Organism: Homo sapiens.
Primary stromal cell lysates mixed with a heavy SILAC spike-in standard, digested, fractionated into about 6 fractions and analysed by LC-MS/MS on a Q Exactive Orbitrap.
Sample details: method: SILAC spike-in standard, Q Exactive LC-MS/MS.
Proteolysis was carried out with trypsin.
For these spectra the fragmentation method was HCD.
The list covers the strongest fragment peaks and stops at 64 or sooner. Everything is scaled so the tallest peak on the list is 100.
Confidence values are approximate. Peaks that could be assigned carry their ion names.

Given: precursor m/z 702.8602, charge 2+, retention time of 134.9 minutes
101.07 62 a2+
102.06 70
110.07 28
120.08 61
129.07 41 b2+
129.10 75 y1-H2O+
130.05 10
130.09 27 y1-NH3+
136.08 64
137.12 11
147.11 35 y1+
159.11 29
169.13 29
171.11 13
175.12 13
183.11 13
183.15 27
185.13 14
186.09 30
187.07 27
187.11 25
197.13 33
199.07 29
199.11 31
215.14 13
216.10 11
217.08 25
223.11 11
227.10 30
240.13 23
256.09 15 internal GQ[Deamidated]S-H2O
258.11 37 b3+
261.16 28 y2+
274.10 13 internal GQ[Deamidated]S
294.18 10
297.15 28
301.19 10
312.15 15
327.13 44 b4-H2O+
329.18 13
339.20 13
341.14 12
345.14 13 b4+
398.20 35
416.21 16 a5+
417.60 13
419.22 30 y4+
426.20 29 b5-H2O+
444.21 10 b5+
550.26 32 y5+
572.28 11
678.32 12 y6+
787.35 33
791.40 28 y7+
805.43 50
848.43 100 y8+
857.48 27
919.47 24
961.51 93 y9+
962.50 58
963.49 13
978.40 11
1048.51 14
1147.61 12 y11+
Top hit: AGQ[Deamidated]SVIGLQMGTNK
Confidence: 99%
Mass error: -1.4 ppm
Share of listed intensity explained: 41%
Bond coverage: 11 of 13
Protein: Calponin-3 (CNN3, Q15417)
Organism: Homo sapiens
Neutral mass: 1403.706 Da